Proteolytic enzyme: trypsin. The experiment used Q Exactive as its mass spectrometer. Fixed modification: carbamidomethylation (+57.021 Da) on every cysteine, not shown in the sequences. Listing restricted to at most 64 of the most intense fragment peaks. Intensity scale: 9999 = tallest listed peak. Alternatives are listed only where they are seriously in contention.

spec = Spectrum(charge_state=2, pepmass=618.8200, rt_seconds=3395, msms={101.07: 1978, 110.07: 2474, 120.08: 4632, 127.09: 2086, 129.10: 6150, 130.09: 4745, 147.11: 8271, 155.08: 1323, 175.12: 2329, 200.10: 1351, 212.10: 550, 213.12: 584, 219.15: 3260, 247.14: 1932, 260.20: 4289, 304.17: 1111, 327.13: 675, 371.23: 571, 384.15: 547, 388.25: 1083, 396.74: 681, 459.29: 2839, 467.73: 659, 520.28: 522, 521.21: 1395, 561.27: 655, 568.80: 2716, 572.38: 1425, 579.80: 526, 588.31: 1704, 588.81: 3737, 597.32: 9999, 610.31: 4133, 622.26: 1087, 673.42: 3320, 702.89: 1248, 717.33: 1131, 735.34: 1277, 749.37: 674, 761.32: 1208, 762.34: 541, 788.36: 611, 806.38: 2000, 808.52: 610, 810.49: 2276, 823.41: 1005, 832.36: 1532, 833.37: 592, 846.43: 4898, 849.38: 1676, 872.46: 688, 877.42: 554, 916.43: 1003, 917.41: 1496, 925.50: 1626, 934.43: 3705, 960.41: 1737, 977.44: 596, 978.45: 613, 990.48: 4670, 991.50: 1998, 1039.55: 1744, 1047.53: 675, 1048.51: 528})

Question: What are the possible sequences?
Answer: [Carbamyl]-GPNDHTIAQIK (high, 90%)

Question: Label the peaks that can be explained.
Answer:
imm Q: 101.07
imm H: 110.07
y1-H2O: 129.10
y1-NH3: 130.09
y1: 147.11
y2: 260.20
int. PND: 327.13
y3-NH3: 371.23
y3: 388.25
y7-H2O(2+): 396.74
y4: 459.29
y9(2+): 520.28
y10(2+): 568.80
y5: 572.38
parent-NH3(2+): 610.31
y6: 673.42
b7-NH3: 761.32
y7: 810.49
b8-NH3: 832.36
b8: 849.38
y8: 925.50
b9-NH3: 960.41
b9: 977.44
y9: 1039.55

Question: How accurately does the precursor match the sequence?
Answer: theoretical_mz=618.8202; error=-0.3 ppm.

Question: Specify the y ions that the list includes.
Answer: y1, y2, y3, y4, y5, y6, y7, y8, y9 and y10.